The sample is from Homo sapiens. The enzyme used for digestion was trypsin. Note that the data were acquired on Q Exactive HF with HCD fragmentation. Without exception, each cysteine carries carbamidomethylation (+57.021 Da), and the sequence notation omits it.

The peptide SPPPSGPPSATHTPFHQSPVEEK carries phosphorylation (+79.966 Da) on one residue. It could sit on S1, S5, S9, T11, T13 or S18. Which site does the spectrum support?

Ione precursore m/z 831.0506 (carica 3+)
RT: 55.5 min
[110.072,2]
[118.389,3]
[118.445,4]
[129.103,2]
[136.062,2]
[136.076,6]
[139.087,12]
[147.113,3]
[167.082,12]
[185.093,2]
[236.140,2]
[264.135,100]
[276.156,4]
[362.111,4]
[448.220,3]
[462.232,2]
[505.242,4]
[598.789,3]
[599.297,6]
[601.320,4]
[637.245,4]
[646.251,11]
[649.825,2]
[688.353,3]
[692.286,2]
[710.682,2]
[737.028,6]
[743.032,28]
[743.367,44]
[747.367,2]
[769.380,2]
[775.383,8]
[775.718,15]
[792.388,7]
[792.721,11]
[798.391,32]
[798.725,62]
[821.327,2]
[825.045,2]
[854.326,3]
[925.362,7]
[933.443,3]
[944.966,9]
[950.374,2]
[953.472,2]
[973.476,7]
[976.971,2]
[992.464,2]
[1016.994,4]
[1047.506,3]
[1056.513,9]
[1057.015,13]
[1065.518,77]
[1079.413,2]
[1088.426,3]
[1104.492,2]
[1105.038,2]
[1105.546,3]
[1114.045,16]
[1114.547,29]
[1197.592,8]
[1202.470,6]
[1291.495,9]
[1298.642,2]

S(ph)PPPSGPPSATHTPFHQSPVEEK, with S1 as the site. The observation of y19^2 at 1016.994, y20^2 at 1065.518 and y21^2 at 1114.045 is consistent with S1 and inconsistent with S5. The ion evidence from y17^2 at 944.966, y20^2 at 1065.518 and y21^2 at 1114.045 matches a modified S1 and not a modification on S9. S1 accounts for y17^2 at 944.966, y20^2 at 1065.518 and y21^2 at 1114.045, which T11 cannot do.

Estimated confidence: confident, 99%
Peak annotations: y1 147.113; y2 276.156; y5 601.320; y6 688.353; y8 953.472; y10 1197.592; y10^2 599.297; y11 1298.642; y11^2 649.825; y17^2 944.966; y18^2 973.476; y19^2 1016.994; y20^2 1065.518; y20^3 710.682; y21^2 1114.045; y21^3 743.032; y22^3 775.383; b3 362.111; y1-H2O 129.103; y20-H2O^2 1056.513; y20-NH3^2 1057.015; y21-H2O^2 1105.038; b2-H3PO4 167.082; b3-H3PO4 264.135; b5-H3PO4 448.220; b6-H3PO4 505.242; b13-H3PO4^2 598.789; parent-H3PO4^3 798.391; parent-H2O^3 825.045; int(PS) 185.093; immonium H 110.072; y21^3 13C 743.367; y22^3 13C 775.718; parent-H3PO4^3 13C 798.725; y21-H2O^2 13C 1105.546; y21^2 13C 1114.547